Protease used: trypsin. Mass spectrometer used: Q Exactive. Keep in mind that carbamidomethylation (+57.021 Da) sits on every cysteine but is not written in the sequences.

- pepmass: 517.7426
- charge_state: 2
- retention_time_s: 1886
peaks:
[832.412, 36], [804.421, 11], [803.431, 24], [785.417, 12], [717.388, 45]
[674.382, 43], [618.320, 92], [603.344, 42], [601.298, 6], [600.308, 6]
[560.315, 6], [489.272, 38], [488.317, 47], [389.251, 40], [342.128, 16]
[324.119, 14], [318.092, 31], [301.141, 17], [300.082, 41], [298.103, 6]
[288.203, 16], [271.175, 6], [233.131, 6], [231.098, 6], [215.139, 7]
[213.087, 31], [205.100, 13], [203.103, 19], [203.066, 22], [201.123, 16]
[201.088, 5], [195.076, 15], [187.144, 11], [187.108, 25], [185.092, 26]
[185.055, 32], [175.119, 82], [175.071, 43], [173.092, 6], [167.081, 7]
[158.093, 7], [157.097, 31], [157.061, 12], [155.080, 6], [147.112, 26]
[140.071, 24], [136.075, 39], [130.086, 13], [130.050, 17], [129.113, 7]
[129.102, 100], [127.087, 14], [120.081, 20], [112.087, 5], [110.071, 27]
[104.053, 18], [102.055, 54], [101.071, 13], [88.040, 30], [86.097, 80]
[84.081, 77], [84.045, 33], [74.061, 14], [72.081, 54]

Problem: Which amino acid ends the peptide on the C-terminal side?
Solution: The residue is arginine (R).

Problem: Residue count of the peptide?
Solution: 9 residues long.

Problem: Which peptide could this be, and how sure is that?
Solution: DSDVENSLR (99%)

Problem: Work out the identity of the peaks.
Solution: 72.081 [V immonium], 84.045 [E-H2O immonium], 86.097 [L/I immonium], 88.040 [a1], 102.055 [E immonium], 112.087 [R-NH3 immonium], 129.113 [R immonium], 158.093 [y1-NH3], 175.071 [a2], 175.119 [y1], 185.055 [b2-H2O], 203.066 [b2], 271.175 [y2-NH3], 288.203 [y2], 300.082 [b3-H2O], 318.092 [b3], 600.308 [y5-H2O], 601.298 [y5-NH3], 618.320 [y5], 717.388 [y6], 832.412 [y7]

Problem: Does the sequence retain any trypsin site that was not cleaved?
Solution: Zero.

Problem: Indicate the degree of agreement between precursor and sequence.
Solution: The error is +2.9 ppm relative to the theoretical m/z of 517.7411.

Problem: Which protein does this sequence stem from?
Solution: Microtubule-associated protein futsch (DPMN_103399, A0A9D4H9P8), residues 115 to 123.